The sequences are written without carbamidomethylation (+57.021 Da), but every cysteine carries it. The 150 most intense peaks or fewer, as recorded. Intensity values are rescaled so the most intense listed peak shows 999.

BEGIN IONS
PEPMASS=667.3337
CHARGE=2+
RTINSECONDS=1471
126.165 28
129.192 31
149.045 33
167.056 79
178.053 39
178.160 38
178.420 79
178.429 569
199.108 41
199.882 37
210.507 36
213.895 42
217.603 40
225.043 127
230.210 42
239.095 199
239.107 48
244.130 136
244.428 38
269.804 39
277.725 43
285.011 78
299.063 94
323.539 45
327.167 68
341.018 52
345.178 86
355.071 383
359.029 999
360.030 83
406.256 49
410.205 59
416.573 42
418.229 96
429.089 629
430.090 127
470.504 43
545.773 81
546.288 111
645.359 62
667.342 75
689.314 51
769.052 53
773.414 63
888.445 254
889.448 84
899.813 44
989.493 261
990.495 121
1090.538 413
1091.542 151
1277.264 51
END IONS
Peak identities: y4 at 418.229 | y5 +Q at 546.288 | y6 +V at 645.359 | y7 +Q at 773.414 | y8 +D at 888.445 | y9 +T at 989.493 | y10 +T at 1090.538 | y10 2+ at 545.773 | b3 +SGV at 244.130 | b4 +T at 345.178 | b7 +TDQ at 689.314 | b4-H2O at 327.167 | y8 iso1 at 889.448 | y9 iso1 at 990.495 | y10 iso1 at 1091.542
Best match: SGVTTDQVQAEAK 99%
Mods: none
Error: +0.5 ppm
Cleavages seen: 7 of 12
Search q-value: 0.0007
Precursor neutral mass: 1332.653 Da
Order not shown by the fragments: S1-V3, A10-K13

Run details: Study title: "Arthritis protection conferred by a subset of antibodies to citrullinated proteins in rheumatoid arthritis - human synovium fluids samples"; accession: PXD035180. The sample under study is from Homo sapiens. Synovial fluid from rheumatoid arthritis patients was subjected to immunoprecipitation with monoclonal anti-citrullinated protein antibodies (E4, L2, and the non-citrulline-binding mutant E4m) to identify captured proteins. Conditions of this sample: material: synovial fluid, immunoprecipitated; clinical group: rheumatoid arthritis. Digestion: trypsin. Spectra from Orbitrap Fusion Lumos, fragmentation method HCD.